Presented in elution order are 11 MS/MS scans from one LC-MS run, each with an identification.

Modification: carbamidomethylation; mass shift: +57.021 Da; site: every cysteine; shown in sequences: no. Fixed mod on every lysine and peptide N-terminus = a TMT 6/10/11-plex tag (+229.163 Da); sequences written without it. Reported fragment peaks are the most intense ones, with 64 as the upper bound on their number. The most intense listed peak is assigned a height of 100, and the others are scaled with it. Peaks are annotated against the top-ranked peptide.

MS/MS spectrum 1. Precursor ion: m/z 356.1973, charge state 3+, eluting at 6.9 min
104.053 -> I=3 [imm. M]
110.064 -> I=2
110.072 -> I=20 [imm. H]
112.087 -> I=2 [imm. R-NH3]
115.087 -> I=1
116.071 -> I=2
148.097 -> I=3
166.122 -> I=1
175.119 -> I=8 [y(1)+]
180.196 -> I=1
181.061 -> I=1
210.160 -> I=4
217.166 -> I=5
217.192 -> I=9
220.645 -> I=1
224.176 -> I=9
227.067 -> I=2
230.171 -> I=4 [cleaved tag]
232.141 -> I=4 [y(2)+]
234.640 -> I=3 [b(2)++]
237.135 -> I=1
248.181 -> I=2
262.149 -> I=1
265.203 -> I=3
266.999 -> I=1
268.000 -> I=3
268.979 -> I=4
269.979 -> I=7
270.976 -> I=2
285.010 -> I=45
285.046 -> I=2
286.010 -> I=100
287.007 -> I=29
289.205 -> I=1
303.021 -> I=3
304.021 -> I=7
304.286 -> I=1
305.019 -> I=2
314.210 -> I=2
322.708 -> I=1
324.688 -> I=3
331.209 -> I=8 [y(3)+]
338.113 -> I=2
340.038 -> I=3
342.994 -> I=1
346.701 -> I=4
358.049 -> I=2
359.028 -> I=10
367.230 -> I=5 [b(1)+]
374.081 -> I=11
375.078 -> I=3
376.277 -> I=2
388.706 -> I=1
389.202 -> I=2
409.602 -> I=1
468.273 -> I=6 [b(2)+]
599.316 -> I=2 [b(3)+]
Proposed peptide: HTMHVGR
Certainty: firm

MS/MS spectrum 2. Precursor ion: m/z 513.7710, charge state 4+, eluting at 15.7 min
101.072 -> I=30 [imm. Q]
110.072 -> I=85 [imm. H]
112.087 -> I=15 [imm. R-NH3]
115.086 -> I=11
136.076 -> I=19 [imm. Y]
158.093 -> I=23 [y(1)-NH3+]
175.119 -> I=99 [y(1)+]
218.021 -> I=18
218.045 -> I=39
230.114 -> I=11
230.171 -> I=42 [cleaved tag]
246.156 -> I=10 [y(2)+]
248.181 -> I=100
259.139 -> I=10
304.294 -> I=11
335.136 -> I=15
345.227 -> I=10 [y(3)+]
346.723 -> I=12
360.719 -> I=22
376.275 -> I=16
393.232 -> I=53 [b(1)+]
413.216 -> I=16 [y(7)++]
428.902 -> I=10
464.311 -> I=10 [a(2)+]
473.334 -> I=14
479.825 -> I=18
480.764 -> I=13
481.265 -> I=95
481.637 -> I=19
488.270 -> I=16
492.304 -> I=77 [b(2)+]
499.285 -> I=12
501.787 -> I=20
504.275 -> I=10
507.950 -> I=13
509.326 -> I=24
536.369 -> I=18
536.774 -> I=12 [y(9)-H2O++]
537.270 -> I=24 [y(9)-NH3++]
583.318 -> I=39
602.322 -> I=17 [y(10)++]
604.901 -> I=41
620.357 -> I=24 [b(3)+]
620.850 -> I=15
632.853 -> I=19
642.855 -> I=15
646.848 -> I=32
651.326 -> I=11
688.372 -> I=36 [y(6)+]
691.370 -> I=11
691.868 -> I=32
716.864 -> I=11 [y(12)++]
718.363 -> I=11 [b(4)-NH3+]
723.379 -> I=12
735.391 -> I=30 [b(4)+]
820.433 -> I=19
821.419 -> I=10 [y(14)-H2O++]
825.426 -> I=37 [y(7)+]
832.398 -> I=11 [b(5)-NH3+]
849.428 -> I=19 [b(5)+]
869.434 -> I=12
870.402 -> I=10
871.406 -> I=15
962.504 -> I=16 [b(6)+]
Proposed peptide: YVQDNLQHHSQQVAR
Certainty: firm

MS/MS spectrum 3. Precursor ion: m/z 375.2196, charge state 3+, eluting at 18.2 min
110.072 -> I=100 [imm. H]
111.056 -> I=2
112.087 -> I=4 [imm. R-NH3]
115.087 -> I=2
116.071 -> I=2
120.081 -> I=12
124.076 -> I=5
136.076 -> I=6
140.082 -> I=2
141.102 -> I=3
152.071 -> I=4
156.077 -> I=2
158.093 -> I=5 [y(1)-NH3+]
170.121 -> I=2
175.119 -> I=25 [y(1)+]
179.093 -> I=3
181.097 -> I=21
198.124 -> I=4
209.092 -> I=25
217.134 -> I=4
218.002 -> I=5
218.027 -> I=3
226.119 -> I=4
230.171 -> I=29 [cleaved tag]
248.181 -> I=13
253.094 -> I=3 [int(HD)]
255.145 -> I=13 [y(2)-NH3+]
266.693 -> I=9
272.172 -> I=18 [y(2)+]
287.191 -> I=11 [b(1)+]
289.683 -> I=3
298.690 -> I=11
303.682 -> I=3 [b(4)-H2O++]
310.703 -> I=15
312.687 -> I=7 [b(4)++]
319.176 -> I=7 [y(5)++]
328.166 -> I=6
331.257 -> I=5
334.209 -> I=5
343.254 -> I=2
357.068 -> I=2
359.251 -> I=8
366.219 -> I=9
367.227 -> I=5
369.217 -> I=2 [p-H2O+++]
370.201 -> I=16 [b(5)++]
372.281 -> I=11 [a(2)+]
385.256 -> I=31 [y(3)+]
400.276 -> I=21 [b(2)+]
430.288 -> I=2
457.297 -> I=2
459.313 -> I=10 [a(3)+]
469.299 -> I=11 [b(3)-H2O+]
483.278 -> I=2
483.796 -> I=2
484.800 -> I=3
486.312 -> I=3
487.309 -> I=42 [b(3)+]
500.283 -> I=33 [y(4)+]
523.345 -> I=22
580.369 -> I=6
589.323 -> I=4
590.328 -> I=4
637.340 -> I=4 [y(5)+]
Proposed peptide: GLSHDLPR
Certainty: firm

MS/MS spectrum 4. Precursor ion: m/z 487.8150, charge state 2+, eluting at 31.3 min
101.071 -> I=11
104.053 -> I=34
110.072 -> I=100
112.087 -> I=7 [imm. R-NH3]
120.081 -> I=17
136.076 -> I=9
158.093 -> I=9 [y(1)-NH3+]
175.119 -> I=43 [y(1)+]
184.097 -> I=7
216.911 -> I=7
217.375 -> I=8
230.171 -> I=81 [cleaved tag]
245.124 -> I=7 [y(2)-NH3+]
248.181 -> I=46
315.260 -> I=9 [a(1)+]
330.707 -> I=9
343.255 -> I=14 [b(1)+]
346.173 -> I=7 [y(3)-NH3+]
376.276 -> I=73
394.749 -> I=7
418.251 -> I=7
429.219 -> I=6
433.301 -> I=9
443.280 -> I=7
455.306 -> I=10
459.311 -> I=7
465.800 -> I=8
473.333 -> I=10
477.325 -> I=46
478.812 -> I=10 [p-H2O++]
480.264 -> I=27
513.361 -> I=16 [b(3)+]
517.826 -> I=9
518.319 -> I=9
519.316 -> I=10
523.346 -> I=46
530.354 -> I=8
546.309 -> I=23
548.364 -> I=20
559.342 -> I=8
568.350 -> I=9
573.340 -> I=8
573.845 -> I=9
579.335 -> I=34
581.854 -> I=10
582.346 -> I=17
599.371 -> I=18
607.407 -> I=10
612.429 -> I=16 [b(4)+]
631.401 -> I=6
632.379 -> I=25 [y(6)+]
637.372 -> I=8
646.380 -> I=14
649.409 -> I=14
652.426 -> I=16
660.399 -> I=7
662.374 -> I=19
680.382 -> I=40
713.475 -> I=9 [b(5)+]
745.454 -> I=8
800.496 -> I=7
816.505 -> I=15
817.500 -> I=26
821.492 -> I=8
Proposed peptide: LGLVTSR
Certainty: good

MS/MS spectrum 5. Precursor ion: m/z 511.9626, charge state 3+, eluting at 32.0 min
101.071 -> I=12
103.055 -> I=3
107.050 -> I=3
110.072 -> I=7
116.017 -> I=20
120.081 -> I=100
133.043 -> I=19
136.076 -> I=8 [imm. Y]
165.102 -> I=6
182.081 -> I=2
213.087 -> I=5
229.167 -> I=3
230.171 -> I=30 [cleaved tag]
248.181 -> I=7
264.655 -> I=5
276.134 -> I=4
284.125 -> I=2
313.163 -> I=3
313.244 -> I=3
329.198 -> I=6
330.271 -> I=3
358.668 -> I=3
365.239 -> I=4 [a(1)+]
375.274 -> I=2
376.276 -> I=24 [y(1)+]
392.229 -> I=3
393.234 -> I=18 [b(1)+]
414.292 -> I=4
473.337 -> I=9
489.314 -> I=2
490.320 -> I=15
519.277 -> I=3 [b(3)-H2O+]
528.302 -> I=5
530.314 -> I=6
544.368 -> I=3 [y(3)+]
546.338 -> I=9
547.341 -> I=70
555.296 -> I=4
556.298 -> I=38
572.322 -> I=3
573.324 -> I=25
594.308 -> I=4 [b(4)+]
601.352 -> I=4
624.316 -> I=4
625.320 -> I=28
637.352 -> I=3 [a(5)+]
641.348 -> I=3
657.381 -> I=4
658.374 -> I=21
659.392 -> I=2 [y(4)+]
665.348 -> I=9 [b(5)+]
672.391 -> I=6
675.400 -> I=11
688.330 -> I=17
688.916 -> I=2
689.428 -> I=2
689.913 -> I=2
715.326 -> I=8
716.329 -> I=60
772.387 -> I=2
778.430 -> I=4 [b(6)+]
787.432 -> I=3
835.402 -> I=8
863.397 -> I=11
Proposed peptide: YGSGALPDAPK
Certainty: good

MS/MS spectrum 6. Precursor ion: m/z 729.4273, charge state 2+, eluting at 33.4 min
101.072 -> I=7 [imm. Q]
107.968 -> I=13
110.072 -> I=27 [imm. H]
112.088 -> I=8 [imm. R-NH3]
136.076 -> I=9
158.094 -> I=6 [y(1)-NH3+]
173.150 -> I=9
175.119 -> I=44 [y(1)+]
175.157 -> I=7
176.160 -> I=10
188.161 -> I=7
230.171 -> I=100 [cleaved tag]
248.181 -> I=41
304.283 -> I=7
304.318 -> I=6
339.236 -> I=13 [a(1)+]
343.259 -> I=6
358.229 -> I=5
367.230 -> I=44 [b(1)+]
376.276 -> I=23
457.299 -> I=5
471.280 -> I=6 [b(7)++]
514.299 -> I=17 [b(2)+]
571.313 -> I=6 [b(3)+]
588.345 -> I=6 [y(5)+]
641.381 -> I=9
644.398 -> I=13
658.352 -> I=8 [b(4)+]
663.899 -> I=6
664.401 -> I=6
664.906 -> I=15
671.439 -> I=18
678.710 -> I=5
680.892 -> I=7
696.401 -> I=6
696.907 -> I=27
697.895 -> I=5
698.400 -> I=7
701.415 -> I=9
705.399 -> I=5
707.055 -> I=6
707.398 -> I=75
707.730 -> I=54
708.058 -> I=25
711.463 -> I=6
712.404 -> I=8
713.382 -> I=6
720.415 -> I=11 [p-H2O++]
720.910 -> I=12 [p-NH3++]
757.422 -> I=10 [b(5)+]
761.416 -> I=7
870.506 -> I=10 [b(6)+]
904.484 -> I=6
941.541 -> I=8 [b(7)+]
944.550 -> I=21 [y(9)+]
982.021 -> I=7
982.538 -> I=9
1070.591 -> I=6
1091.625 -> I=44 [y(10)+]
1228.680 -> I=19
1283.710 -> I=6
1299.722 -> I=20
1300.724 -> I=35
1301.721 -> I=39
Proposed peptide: HFGSVIAQTIR
Certainty: firm

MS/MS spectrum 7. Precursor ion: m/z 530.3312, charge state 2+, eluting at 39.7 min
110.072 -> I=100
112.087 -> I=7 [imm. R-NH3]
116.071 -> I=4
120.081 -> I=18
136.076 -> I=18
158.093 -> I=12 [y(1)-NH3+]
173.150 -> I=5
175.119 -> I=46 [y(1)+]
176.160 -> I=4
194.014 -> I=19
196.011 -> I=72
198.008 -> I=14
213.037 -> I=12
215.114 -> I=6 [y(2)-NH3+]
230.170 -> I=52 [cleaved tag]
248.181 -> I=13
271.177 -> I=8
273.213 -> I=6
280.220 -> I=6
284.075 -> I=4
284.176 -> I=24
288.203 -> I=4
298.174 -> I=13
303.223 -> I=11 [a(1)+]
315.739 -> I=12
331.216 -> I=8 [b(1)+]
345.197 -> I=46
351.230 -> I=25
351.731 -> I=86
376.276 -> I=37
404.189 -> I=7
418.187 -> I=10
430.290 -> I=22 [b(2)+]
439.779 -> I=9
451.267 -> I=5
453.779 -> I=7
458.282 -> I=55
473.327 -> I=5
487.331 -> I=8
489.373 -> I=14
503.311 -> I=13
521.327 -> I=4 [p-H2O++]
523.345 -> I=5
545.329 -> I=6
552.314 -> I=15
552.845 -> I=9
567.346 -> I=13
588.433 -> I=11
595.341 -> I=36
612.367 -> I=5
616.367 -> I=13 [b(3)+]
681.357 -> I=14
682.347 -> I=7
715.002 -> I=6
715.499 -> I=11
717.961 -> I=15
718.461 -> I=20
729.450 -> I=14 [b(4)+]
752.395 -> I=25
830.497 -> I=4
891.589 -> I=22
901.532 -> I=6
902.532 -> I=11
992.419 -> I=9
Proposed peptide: TVWIVGR
Certainty: good

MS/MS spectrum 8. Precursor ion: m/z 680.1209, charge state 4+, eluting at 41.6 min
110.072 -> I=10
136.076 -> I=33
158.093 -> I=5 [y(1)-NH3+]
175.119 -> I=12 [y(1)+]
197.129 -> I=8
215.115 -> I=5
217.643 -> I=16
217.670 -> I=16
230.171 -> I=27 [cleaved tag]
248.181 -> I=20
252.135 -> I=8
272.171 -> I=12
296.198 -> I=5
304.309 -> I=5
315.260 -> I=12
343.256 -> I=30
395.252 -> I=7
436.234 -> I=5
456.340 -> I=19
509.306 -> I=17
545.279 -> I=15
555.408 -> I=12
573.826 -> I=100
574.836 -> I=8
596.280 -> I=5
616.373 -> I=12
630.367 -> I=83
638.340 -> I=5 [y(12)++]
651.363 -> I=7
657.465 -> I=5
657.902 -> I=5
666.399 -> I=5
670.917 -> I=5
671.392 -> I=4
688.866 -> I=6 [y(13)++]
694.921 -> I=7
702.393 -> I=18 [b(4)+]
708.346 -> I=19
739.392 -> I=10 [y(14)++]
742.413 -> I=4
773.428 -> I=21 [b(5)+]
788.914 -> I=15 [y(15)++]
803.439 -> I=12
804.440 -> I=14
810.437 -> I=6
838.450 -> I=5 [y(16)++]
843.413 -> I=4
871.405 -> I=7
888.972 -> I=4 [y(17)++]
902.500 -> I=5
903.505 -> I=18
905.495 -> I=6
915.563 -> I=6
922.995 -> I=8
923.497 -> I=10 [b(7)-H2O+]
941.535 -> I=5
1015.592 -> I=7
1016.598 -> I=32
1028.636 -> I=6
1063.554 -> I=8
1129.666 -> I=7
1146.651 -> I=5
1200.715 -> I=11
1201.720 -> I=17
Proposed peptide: ETLEAPATVVTTGSSLTRPDISSR
Certainty: good

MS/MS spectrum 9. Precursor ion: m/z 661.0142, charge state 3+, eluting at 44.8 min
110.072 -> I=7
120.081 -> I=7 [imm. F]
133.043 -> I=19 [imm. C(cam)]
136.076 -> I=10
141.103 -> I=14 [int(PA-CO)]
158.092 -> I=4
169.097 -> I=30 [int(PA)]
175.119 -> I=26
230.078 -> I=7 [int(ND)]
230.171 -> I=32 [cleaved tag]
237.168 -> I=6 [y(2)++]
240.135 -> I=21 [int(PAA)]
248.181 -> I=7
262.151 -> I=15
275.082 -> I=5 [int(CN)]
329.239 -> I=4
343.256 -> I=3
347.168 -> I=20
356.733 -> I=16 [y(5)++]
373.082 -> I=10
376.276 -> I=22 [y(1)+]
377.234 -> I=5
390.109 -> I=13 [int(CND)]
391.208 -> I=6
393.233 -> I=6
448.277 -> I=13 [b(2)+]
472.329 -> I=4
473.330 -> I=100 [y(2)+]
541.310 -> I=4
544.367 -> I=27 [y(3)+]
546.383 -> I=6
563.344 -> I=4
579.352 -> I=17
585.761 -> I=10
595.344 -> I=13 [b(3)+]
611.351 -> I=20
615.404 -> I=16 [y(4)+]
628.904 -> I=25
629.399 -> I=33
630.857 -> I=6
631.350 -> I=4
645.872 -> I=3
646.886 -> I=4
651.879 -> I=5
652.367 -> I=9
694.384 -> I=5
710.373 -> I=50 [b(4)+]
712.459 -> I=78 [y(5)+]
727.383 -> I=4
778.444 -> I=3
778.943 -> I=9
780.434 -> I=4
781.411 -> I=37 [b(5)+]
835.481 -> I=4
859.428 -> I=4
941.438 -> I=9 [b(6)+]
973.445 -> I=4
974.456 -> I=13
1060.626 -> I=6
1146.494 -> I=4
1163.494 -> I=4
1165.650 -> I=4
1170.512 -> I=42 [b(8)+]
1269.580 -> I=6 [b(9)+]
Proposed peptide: FAFDACNDVPAAPK
Certainty: firm

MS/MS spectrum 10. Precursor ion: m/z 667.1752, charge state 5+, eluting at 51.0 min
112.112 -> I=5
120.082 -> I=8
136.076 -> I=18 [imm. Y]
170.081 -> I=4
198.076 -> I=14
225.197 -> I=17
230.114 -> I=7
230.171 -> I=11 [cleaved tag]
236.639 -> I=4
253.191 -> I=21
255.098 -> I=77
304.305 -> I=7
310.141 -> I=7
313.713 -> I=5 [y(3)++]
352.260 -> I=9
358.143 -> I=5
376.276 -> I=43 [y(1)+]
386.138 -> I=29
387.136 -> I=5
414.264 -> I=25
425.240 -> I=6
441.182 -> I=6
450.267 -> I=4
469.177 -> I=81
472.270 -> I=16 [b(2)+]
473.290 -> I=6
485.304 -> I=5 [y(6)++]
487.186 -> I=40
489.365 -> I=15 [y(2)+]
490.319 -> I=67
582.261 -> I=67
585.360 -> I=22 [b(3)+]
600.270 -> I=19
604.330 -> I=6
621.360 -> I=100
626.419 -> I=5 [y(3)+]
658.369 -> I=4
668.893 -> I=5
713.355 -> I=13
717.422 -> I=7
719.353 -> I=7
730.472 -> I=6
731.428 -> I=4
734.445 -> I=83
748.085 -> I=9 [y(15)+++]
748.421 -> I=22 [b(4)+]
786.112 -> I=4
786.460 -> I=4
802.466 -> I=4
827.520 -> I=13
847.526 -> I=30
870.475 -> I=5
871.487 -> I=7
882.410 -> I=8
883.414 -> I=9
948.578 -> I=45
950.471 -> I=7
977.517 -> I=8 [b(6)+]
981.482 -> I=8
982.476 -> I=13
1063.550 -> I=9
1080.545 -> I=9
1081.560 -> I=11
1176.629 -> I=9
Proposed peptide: NQIYTQLSEVDQIKEDLTEHIK
Certainty: good

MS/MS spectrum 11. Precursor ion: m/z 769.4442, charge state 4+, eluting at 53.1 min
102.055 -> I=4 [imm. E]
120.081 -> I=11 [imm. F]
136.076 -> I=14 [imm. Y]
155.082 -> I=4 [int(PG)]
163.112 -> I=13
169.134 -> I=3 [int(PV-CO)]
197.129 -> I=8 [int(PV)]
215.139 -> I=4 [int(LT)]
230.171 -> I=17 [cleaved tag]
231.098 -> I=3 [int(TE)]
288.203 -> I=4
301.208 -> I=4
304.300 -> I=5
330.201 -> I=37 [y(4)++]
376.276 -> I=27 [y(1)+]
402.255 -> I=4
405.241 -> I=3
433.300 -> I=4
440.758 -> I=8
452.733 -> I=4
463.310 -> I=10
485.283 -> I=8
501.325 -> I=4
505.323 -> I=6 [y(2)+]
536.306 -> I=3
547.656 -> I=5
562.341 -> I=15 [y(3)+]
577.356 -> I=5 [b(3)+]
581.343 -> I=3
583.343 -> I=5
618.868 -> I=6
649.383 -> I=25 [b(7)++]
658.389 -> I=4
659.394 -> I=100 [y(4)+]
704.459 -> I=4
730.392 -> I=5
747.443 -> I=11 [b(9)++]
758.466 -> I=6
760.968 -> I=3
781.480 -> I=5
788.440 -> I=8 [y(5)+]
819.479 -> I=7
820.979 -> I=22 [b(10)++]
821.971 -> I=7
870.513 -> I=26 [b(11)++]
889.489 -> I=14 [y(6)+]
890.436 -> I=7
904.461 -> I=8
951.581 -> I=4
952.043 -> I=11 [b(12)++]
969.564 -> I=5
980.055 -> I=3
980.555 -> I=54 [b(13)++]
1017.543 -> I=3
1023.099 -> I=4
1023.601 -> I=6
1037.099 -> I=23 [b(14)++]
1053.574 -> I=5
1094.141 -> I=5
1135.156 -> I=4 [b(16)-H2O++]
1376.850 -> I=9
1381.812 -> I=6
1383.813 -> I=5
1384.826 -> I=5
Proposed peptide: TFVFSEKPVFVYGLLTEPGEK
Certainty: firm

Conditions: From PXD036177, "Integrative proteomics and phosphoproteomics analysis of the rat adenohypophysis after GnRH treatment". Taxonomy: Rattus norvegicus. Recorded for this sample: material: adenohypophysis; multiplexed conditions: negative control and GnRH (gonadorelin) treated. Protease used: trypsin. MS/MS on Q Exactive HF, fragmentation by HCD.